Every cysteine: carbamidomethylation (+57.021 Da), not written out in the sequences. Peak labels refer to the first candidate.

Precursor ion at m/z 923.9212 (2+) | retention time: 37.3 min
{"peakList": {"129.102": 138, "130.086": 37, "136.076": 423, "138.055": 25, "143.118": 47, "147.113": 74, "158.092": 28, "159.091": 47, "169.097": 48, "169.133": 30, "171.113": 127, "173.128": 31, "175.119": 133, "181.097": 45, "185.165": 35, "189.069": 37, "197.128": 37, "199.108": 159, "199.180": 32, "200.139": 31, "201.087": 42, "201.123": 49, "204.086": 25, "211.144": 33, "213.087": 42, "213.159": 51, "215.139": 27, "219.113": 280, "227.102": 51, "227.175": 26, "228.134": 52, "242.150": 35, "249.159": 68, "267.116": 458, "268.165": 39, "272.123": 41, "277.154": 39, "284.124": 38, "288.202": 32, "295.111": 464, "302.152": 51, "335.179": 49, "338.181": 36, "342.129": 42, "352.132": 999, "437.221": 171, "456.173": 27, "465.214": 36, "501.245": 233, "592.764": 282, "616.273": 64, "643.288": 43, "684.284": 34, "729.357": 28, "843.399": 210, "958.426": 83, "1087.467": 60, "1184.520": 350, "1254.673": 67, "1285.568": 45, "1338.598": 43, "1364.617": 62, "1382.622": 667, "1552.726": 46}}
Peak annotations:
175.119,y1 +R
338.181,y2 +Y
501.245,y3 +Y
616.273,y4 +D
729.357,y5 +L
843.399,y6 +N
958.426,y7 +D
1087.467,y8 +E
1184.520,y9 +P
592.764,y9^2
1285.568,y10 +T
643.288,y10^2
1382.622,y11 +P
1552.726,y13 +GL
295.111,b2 +YM
352.132,b3 +G
465.214,b4 +L
158.092,y1-NH3
1364.617,y11-H2O
267.116,a2
437.221,a4
143.118,internal GL-CO
171.113,internal GL
181.097,internal PT-H2O
189.069,internal MG
199.108,internal PT
200.139,internal NL-CO
211.144,internal LP
227.102,internal PE
228.134,internal NL
268.165,internal GLP
302.152,internal MGL
342.129,internal PED
456.173,internal PEDN
684.284,internal PEDNLD
136.076,imm(Y)
Peptide candidates:
1) YMGLPTPEDNLDYYR (99%)
Formula: C83H119N19O27S
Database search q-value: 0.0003
Neutral mass: 1845.828 Da
Residues the ladder does not order: Y1-M2

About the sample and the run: Proteins were subjected to digestion with trypsin. Instrument and fragmentation method: Q Exactive, HCD.